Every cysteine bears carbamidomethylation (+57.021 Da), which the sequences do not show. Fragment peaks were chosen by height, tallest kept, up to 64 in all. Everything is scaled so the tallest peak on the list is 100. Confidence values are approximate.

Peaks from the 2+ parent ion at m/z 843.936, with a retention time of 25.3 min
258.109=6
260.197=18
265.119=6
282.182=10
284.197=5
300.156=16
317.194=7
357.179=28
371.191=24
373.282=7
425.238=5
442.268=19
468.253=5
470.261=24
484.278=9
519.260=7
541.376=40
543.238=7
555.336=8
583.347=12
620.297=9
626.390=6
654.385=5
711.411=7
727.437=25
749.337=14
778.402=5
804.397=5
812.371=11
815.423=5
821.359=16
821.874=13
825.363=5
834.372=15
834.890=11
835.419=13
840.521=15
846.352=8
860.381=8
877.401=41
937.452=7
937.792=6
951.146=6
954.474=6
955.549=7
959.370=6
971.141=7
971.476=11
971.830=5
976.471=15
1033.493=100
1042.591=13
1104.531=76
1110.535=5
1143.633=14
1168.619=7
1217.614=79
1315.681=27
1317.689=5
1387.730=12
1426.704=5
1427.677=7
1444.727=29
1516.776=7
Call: AVEGILAGVQETSDAAR (near certain)
Mods: none
Intensity explained: 54%
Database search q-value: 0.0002
Residues whose order the peaks leave open: A1-V2, S13-D14, A15-R17
Peak identities: internal-QE 258.109 | internal-GIL 284.197 | b3 300.156 | y3 317.194 | b4 357.179 | a5 442.268 | b5 470.261 | y5 519.260 | b6 583.347 | y6 620.297 | a7 626.390 | b7 654.385 | b8 711.411 | y7 749.337 | parent-NH3++ 835.419 | y8-NH3 860.381 | y8 877.401 | y9 976.471 | y10 1033.493 | y11 1104.531 | b12 1168.619 | y12 1217.614 | y14 1387.730 | y15 1516.776

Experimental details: The sample derives from Myxococcus xanthus DK 1622. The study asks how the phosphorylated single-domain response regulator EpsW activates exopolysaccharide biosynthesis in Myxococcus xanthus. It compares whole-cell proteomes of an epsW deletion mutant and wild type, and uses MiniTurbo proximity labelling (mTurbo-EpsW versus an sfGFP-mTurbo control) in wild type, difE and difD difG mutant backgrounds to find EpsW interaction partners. The sample: strain: DK1622 background; material: cells. Cleavage enzyme: trypsin. Acquired on Orbitrap Exploris 480 with HCD.